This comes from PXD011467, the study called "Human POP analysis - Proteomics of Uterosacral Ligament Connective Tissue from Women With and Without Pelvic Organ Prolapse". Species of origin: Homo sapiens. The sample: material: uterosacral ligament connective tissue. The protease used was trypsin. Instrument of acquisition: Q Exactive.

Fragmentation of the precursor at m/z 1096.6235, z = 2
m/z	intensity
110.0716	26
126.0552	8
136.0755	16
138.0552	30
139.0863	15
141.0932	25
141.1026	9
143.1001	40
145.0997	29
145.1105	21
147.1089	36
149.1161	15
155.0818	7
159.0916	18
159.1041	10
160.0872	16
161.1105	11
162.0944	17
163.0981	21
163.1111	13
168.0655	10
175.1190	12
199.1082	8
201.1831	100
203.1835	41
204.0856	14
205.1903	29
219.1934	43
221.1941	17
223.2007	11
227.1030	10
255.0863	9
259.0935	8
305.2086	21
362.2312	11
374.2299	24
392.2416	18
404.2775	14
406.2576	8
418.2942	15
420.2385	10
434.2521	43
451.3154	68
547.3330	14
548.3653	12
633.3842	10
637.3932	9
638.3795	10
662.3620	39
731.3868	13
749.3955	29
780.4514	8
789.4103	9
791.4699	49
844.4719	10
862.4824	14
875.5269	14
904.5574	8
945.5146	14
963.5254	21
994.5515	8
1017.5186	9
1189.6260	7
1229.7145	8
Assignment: [+304.2054]-ELDSITPEVLPGWK[+304.2054]
Estimated confidence: very high
Competing matches: none
Formula: C87[13C]14H162N22[15N]2O29
Bonds covered: 11 of 13
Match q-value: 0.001
Organism: Homo sapiens
Fragment assignments:
y1+ 451.32
y4+ 791.47
b1+ 434.25
b3+ 662.36
b4+ 749.40
cleaved tag 305.21
b6+ 963.53
imm W 159.09
b2+ 547.33
b6-H2O+ 945.51
b5+ 862.48
b4-H2O+ 731.39
b5-H2O+ 844.47
y2+ 637.39
y8+ 1229.71
y5+ 904.56
a1+ 406.26
b8+ 1189.63